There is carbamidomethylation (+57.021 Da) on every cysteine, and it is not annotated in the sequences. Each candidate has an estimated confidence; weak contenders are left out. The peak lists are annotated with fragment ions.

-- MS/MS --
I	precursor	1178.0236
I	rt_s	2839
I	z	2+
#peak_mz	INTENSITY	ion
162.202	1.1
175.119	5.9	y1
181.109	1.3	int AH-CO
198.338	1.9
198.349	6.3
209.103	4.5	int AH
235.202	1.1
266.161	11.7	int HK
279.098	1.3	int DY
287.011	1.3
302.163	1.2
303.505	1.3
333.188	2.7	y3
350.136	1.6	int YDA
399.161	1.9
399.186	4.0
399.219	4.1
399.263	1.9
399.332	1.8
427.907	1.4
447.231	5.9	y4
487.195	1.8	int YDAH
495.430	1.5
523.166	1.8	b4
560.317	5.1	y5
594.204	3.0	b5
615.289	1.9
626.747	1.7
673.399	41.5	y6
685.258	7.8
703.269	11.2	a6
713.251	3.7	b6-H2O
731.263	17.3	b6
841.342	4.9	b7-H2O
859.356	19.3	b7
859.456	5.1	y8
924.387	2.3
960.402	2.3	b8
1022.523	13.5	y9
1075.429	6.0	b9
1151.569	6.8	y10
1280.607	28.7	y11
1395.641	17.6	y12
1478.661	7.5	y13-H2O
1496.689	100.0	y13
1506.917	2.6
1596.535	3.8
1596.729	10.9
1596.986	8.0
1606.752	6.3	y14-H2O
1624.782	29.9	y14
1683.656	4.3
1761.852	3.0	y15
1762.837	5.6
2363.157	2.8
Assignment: EDYDAHKTDEEYADLLNSAR
Chance of being right: 99%
Modifications: none
Molecular formula: C99H147N27O40
Calculated mass: 2354.0299 Da
Mass error: +1.2 ppm
Backbone bonds with an ion: 14 of 19
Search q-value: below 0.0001
Order not shown by the fragments: E1-D4, A13-D14, S18-A19

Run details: Species sampled: Schistosoma mansoni. The sample: material: esophageal fragment; time: adult, 45 days after mouse infection. Cleavage enzyme: trypsin.